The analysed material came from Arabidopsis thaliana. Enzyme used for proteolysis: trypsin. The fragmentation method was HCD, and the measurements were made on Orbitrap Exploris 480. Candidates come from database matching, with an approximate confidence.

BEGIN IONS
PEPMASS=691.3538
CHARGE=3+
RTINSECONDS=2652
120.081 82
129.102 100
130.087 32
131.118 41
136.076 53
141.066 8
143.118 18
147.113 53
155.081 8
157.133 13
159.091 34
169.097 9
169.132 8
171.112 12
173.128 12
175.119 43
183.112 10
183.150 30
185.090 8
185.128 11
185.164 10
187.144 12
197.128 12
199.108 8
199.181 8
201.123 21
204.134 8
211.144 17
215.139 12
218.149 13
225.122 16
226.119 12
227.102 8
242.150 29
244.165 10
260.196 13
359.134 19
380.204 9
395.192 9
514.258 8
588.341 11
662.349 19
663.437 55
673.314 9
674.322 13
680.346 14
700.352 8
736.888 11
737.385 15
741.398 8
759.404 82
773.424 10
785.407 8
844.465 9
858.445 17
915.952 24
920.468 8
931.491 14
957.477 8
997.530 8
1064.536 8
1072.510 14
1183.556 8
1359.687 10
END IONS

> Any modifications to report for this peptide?
No.

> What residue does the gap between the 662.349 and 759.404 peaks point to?
A difference of 97.055 is observed; it matches proline (P), residue mass 97.053.

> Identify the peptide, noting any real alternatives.
LQDGWLSNGDKVPPAEFAK (99%)

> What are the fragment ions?
120.081 is F immonium; 129.102 is y1-H2O; 130.087 is y1-NH3; 147.113 is y1; 159.091 is W immonium; 183.112 is y3^2; 201.123 is y2-NH3; 218.149 is y2; 225.122 is b2-NH3; 242.150 is b2; 359.134 is internal DGW; 380.204 is y7^2; 395.192 is internal PPAE; 662.349 is y6; 680.346 is y13^2; 736.888 is y14^2; 737.385 is y14^2 M+1; 741.398 is y7-H2O; 759.404 is y7; 858.445 is y16^2; 915.952 is y17^2; 1359.687 is y13